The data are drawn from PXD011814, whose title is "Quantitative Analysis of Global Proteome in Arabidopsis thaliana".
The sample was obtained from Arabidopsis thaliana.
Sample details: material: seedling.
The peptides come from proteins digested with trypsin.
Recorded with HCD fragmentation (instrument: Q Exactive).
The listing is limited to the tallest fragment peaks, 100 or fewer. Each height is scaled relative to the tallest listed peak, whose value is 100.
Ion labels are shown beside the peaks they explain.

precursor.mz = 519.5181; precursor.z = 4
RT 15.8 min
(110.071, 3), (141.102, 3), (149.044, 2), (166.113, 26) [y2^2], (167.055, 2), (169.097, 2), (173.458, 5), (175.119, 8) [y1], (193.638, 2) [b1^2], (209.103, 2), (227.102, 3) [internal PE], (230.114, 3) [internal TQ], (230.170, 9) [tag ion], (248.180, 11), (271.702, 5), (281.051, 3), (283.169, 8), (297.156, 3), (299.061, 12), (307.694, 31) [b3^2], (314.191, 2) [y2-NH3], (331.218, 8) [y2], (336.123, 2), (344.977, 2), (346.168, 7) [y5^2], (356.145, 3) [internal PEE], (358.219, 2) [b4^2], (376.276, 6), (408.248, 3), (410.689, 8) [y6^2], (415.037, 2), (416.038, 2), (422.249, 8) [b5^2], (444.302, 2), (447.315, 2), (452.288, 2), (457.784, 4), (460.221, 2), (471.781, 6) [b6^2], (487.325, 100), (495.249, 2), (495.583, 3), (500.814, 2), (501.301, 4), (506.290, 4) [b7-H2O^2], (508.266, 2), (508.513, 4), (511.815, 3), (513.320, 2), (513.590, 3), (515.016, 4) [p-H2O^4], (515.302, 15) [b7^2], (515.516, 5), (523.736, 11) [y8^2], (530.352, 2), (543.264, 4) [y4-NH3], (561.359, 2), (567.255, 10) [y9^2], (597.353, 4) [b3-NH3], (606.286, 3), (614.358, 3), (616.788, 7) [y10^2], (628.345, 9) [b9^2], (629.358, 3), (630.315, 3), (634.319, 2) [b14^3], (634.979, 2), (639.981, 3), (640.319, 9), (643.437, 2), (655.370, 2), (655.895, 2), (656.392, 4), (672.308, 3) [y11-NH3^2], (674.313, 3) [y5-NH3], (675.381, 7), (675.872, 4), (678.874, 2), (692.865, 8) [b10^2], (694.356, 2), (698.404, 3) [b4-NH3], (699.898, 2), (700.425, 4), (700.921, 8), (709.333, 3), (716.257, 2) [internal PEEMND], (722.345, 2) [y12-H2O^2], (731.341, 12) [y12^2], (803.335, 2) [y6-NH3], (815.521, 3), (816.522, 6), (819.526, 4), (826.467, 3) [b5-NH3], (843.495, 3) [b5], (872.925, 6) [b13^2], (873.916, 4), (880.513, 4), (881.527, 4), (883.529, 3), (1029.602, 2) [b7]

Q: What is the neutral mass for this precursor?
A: M = (m/z − 1.00728) × 4 = 2074.043 Da.

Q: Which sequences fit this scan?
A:
1. [+229.1629]-RIDTQVSPEEMNDRR - 99%

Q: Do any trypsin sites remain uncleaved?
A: Missed after R1 and R14; count 2.